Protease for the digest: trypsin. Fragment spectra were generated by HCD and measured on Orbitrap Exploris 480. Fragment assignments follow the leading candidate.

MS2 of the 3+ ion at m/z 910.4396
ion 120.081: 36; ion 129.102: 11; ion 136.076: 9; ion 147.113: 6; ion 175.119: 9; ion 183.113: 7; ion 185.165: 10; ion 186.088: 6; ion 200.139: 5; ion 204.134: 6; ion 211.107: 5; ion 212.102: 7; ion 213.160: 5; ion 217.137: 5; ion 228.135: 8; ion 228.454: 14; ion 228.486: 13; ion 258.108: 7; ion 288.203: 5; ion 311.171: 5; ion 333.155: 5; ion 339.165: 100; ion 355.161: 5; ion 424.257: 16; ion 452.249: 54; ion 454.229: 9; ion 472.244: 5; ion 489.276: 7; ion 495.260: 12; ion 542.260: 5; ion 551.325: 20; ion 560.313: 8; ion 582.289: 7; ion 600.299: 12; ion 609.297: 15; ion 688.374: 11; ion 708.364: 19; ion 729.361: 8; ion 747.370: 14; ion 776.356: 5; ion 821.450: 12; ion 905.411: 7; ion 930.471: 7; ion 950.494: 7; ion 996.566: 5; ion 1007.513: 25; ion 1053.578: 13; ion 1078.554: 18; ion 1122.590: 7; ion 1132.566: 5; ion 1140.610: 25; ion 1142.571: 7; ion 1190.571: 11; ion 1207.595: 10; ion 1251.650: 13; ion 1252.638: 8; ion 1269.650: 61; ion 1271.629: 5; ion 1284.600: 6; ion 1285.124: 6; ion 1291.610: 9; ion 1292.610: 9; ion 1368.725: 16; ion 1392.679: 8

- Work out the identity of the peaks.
  y1 +K (147.11), y2 +G (204.13), y5 +SGF (495.26), y6 +N (609.30), y7 +V (708.36), y8 +I (821.45), y9 +E (950.49), y10 +G (1007.51), y11 +A (1078.55), y12 +E (1207.60), y14 +GQ (1392.68), b5 (472.24), b7 +GA (600.30), b8 +F (747.37), b13 (1190.57), y1-H2O (129.10), b4-H2O (355.16), b5-H2O (454.23), b7-H2O (582.29), b8-H2O (729.36), internal VGA (228.14), internal EAG (258.11), internal FGQ (333.16), imm F (120.08)

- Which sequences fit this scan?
  SPTSVGAFPSTSAFGQEAGEIVNSGFGK 99%